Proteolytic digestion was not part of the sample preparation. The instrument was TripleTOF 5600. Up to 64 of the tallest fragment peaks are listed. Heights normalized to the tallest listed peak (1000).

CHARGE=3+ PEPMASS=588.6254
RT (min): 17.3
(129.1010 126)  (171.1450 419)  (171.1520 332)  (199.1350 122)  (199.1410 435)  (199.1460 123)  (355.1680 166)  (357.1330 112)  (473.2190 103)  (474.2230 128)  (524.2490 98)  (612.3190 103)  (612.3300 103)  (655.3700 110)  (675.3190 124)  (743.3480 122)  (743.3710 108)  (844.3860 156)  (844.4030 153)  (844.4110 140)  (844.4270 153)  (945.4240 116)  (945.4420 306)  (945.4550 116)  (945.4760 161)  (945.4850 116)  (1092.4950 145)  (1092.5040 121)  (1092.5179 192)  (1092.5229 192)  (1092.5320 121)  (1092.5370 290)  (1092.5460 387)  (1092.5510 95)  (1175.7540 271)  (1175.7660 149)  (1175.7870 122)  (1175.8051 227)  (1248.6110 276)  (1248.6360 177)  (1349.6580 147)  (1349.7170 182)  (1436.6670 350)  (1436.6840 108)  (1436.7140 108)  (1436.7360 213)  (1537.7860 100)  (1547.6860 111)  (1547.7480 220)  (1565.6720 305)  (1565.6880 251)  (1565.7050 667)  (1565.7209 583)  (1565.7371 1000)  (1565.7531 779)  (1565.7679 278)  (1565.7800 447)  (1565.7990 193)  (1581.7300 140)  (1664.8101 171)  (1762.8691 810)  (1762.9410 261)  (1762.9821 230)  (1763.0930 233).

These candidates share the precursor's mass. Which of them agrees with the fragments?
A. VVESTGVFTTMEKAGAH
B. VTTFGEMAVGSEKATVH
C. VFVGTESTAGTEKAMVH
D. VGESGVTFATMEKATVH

A = VVESTGVFTTMEKAGAH.

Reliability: 0.99
Interpreted peaks: 1565.72 y15; 171.15 a2; 945.44 y9; 1248.61 y12; 1092.52 y10; 1664.81 y16; 355.17 y4; 844.40 y8; 1349.66 y13; 675.32 y13 2+; 199.15 b2; 743.35 y7; 1547.69 y15-H2O; 1436.68 y14; 473.22 y9 2+; 612.32 y6; 1537.79 b15